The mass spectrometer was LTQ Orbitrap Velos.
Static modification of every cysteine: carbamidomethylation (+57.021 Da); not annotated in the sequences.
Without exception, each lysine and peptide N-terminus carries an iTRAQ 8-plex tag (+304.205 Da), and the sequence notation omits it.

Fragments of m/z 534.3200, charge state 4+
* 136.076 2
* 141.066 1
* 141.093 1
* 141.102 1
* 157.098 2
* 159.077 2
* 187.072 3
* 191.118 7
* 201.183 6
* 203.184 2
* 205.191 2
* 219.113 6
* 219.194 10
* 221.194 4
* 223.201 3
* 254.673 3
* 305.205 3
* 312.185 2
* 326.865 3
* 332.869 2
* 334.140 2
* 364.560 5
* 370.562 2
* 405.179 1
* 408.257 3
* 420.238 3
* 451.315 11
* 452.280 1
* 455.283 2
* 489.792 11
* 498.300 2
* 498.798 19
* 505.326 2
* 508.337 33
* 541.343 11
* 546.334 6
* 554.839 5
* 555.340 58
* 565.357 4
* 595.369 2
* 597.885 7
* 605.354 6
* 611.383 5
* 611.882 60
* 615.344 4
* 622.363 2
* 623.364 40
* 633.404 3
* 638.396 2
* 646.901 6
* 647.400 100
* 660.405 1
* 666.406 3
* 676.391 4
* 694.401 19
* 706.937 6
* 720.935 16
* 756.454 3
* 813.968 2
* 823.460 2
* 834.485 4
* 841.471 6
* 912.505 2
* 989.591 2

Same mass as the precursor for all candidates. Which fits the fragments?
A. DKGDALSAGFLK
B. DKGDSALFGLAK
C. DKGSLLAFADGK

C
Matched ions (b and y): 3 for A, 3 for B and 17 for C.

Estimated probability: 0.99
Ions assigned: 451.315 = y1 | 508.337 = y2 | 254.673 = y2 2+ | 623.364 = y3 | 312.185 = y3 2+ | 694.401 = y4 | 841.471 = y5 | 912.505 = y6 | 420.238 = b1 | 455.283 = b3 2+ | 498.798 = b4 2+ | 555.340 = b5 2+ | 611.882 = b6 2+ | 647.400 = b7 2+ | 720.935 = b8 2+ | 756.454 = b9 2+ | 813.968 = b10 2+ | 605.354 = y3-H2O | 676.391 = y4-H2O | 823.460 = y5-H2O | 489.792 = b4-H2O 2+ | 546.334 = b5-H2O 2+ | 638.396 = b7-H2O 2+ | 159.077 = int. AD-CO | 187.072 = int. AD | 191.118 = int. AF-CO | 219.113 = int. AF | 334.140 = int. FAD | 405.179 = int. AFAD